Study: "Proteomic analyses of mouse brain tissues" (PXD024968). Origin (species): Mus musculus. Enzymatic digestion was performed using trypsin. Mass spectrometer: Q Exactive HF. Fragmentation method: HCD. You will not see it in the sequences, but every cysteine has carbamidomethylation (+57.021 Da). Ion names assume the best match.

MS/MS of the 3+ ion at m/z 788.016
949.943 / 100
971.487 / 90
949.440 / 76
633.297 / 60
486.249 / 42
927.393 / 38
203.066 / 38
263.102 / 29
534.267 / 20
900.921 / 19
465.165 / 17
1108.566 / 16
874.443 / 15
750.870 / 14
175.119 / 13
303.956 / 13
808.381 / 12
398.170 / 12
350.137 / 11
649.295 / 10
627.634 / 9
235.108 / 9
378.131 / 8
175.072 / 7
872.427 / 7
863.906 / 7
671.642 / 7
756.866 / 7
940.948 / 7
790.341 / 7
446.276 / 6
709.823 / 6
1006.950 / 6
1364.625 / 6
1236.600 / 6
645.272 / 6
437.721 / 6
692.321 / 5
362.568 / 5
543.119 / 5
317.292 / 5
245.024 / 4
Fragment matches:
y17++ isotope	949.943
y9	971.487
y17++	949.440
y9++	486.249
b2	203.066
DF internal	263.102
y5	534.267
y16++	900.921
b4	465.165
y10	1108.566
y8	874.443
y13++	750.870
y1	175.119
y14++	808.381
DPGQ internal	398.170
b3	350.137
y6	649.295
DF-CO internal	235.108
DFD internal	378.131
a2	175.072
y15-NH3++	863.906
y18+++	671.642
y17-NH3++	940.948
y18++	1006.950
y11	1236.600
y8++	437.721
Likeliest peptide: SDFDPGQDTYQHPPKDSSGQR
Certainty: 0.99
Modified residues: none | Chemical formula: C99H144N30O38 | Calculated monoisotopic mass: 2361.0258 Da | Matched intensity: 76% | Bond coverage: 13 of 20 | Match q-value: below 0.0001 | Protein: Aconitate hydratase, mitochondrial (Aco2, Q99KI0) | Protein positions: 535-555 | Organism: Mus musculus | Precursor neutral mass: 2361.026 Da